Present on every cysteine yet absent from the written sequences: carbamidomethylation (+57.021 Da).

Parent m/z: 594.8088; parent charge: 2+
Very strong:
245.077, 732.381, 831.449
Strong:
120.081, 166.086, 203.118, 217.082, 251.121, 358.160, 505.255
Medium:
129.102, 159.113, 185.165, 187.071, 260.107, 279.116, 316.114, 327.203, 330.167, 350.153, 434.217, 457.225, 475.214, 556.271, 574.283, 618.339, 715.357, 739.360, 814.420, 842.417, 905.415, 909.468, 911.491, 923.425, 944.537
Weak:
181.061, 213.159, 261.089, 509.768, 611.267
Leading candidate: DEIVNIARQM
How sure: 90%
Monoisotopic mass: 1187.5969 Da
Precursor error: +5.2 ppm
Share of listed intensity explained: 61%
Bond coverage: 7 of 9
Measured neutral mass: 1187.603 Da
Termini: one end was not made by the enzyme
Residues whose order the peaks leave open: D1-E2, Q9-M10
Assigned peaks: 185.165 internal IV-CO, 213.159 internal IV, 217.082 a2, 245.077 b2, 260.107 y2-H2O, 261.089 y2-NH3, 327.203 internal IVN, 330.167 a3, 358.160 b3, 434.217 y3, 457.225 b4, 505.255 y4, 618.339 y5, 715.357 y6-NH3, 732.381 y6, 814.420 y7-NH3, 831.449 y7, 911.491 b8, 944.537 y8

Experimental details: Organism(s): Homo sapiens. Sample conditions: strain: HEK 293T; extract: chymotrypsin digest. Protein digestion was performed with chymotrypsin. Setup: Q Exactive, HCD.